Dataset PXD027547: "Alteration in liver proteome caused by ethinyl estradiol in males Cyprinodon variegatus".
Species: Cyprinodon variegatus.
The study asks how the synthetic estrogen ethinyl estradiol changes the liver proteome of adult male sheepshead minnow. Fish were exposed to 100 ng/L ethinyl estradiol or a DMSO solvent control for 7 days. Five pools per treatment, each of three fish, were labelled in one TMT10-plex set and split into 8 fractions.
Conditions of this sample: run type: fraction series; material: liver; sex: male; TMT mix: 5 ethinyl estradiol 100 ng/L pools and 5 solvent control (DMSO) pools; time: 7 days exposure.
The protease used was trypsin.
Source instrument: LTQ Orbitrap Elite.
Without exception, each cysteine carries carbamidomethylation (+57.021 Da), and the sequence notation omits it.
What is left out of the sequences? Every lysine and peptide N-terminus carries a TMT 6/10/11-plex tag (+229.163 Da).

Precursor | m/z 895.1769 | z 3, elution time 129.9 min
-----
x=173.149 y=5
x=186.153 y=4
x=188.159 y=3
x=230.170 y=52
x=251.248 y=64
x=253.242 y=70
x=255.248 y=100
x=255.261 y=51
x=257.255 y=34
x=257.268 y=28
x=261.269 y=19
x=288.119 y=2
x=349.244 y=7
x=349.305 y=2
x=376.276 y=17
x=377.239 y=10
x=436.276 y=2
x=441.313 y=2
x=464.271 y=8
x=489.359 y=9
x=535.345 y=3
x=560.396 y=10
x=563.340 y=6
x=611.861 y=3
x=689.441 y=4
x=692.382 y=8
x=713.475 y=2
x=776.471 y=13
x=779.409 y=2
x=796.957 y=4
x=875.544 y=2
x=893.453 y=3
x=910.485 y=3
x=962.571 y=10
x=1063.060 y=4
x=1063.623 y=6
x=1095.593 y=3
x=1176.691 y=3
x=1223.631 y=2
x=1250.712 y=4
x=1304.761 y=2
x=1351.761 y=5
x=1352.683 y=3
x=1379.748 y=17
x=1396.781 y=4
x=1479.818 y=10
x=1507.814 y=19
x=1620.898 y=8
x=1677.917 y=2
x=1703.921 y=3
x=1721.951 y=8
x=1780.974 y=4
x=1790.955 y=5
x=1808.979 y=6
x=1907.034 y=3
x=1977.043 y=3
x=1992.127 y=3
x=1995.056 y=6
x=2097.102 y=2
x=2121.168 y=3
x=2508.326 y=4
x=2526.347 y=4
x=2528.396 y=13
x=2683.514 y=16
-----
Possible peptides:
* FSVESNKEQLTSVSEALK (confidence 99%)
Modifications: only the fixed ones
Error: +1.5 ppm
Bond coverage: 17 of 17
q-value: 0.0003
Order taken from the database: none
Explained peaks: 230.170 = tag ion; 288.119 = int(SEA); 349.244 = a1; 376.276 = y1; 377.239 = b1; 436.276 = a2; 464.271 = b2; 489.359 = y2; 535.345 = a3; 560.396 = y3; 563.340 = b3; 689.441 = y4; 692.382 = b4; 776.471 = y5; 779.409 = b5; 875.544 = y6; 893.453 = b6; 962.571 = y7; 1063.623 = y8; 1250.712 = b7; 1304.761 = y10; 1351.761 = a8; 1379.748 = b8; 1479.818 = a9; 1507.814 = b9; 1620.898 = b10; 1703.921 = b11-18; 1721.951 = b11; 1780.974 = a12; 1790.955 = b12-18; 1808.979 = b12; 1992.127 = y14; 2121.168 = y15; 2683.514 = prec